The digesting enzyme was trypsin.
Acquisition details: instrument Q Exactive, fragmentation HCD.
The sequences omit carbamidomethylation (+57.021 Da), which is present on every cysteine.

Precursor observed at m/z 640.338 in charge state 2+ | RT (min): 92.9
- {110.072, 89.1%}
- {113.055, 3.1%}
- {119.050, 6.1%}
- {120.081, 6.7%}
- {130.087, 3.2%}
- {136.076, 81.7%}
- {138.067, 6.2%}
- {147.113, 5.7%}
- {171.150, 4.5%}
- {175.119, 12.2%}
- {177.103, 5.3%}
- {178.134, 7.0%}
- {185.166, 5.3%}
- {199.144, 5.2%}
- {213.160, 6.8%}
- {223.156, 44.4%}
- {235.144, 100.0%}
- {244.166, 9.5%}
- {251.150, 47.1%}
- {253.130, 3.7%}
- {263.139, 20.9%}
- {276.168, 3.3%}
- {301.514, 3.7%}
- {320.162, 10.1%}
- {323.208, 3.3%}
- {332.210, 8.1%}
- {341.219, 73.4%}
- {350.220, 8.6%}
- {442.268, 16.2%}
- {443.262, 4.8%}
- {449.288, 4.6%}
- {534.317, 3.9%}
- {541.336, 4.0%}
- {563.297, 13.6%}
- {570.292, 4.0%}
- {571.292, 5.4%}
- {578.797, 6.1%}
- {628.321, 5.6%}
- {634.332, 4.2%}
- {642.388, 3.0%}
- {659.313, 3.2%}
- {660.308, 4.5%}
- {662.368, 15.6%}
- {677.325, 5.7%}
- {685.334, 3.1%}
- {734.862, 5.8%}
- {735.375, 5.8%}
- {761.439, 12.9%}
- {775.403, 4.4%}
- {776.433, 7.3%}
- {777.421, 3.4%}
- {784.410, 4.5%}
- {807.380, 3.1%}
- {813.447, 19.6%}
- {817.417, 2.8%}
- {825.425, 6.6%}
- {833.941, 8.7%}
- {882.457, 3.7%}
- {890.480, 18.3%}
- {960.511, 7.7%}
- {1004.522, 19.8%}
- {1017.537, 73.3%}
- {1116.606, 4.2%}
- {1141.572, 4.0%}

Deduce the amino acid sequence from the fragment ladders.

The precursor has m/z 640.338 and charge 2+, which gives a neutral mass of 1278.661 Da.

y fragments, read from the C-terminus, starting with one water and one proton (19.018):
y1 147.113: +128.095 = K
y2 244.166: +97.053 = P
y3 341.219: +97.053 = P
y4 442.268: +101.049 = T
y5 541.336: +99.068 = V
y6 642.388: +101.052 = T
y8 813.447: +171.059 = a mass that would fit G + N
y9 960.511: +147.064 = F
y10 1017.537: +57.026 = G
y11 1116.606: +99.069 = V
Delta mass, final y ion to intact peptide (MH+): 163.06 = Y

b ladder from the N-terminus, baseline proton = 1.007:
b2 263.139: +262.132 = a mass that would fit V + Y
b3 320.162: +57.023 = G

From these steps alone: YVGF[171.059]TVTPPK.

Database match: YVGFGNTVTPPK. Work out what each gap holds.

GN weighs 171.064, for the gap of 171.059.
Total: 1278.661 Da calculated, 1278.661 Da from the precursor.

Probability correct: 99%
Fragment ions:
m/z 120.081: imm F
m/z 130.087: y1-17
m/z 136.076: imm Y
m/z 147.113: y1
m/z 235.144: a2
m/z 244.166: y2
m/z 263.139: b2
m/z 320.162: b3
m/z 323.208: y3-18
m/z 341.219: y3
m/z 442.268: y4
m/z 541.336: y5
m/z 642.388: y6
m/z 813.447: y8
m/z 960.511: y9
m/z 1017.537: y10
m/z 1116.606: y11
Looks chimeric with: HLVVVNNHNEVVGMVTR [z=3] - y1 175.119, b2 251.150, y2 276.168, b3 350.220, b4 449.288, y5 563.297, y6 662.368, y7 761.439, y8 890.480, y9 1004.522